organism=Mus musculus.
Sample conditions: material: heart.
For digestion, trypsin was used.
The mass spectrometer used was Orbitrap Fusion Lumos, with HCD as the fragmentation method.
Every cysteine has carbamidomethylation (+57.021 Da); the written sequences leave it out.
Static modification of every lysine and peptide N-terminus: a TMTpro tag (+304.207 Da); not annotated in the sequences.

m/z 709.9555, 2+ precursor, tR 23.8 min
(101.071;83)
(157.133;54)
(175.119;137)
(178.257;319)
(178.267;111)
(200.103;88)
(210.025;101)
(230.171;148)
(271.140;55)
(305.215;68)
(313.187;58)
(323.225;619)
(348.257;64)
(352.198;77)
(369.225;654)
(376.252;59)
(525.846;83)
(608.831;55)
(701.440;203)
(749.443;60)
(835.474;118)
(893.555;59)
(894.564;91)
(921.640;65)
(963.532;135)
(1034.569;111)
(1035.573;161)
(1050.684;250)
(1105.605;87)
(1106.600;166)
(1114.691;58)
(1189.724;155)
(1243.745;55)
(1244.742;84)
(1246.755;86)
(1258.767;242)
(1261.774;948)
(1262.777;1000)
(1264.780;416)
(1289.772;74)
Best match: ALKEPPR (prob. 95%)
Explained intensity: 22%
Source protein: Large ribosomal subunit protein uL11 (Rpl12, P35979)
Residues: 84-90
Neutral mass: 1417.896 Da
Residues the ladder does not order: L2-K3
Identified fragments: y1 175.12; intact tag 305.22; a1 348.26; y3-NH3 352.20; y3 369.23; b1 376.25; b4 2+ 525.85; prec-NH3 2+ 701.44; b3 921.64; b4 1050.68